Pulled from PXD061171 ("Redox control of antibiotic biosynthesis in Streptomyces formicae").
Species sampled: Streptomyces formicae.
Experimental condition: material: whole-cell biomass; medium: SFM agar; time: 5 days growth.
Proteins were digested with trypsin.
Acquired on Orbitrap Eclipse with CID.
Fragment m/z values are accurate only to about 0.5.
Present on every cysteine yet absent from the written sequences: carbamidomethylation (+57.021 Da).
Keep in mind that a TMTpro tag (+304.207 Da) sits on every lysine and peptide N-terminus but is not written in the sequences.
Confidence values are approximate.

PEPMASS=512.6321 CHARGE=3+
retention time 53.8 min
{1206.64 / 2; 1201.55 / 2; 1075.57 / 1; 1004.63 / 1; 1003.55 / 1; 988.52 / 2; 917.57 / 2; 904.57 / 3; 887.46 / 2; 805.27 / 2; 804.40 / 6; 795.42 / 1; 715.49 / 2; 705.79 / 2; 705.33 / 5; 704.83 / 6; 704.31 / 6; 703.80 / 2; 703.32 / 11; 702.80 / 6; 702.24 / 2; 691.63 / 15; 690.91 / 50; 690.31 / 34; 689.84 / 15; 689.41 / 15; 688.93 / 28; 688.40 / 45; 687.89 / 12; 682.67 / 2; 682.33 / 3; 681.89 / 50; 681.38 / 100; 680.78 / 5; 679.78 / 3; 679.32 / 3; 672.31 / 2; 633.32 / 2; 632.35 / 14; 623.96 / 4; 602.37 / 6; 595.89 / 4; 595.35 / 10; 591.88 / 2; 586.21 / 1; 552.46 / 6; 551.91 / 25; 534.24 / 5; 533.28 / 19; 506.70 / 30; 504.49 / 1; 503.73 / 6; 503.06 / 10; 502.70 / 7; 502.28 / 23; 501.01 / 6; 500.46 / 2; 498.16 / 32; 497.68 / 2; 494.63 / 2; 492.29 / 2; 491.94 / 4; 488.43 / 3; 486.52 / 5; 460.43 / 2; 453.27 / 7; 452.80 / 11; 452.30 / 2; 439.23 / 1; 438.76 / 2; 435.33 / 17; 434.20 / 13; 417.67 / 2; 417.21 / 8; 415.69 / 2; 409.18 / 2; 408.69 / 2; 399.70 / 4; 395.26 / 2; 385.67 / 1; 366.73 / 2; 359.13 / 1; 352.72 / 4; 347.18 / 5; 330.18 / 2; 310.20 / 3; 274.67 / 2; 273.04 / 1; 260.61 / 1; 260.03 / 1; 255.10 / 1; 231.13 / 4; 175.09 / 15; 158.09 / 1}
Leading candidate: RSAITAVVSGDR (very high)
Modifications: only the fixed ones; Molecular formula: C58[13C]7H115N19[15N]2O21; Calculated mass: 1534.8752 Da; Share of listed intensity explained: 40%; Bond coverage: 11 of 11; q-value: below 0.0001; Source protein: Altered inheritance of mitochondria protein 6 (KY5_0770c, A0A291Q2Q2); Position in protein: 159-170; Taxon: Streptomyces formicae; Measured neutral mass: 1534.874 Da
Fragment matches: {"b11²⁺": 681.38, "precursor-H2O³⁺": 506.70, "b8²⁺": 551.91, "b7²⁺": 502.28, "y5": 533.28, "y1": 175.09, "y6": 632.35, "y4": 434.20, "y7": 703.32, "b6²⁺": 452.80, "b9²⁺": 595.35, "y4-NH3 or b5²⁺": 417.21, "b3-NH3": 602.37, "y8": 804.40, "y3": 347.18, "y5 M+1": 534.24, "b10²⁺": 623.96, "b1²⁺": 231.13, "b6": 904.57, "b3²⁺": 310.20, "y10": 988.52, "b4-NH3": 715.49, "y6 M+1": 633.32, "y8 M+1": 805.27, "y11": 1075.57}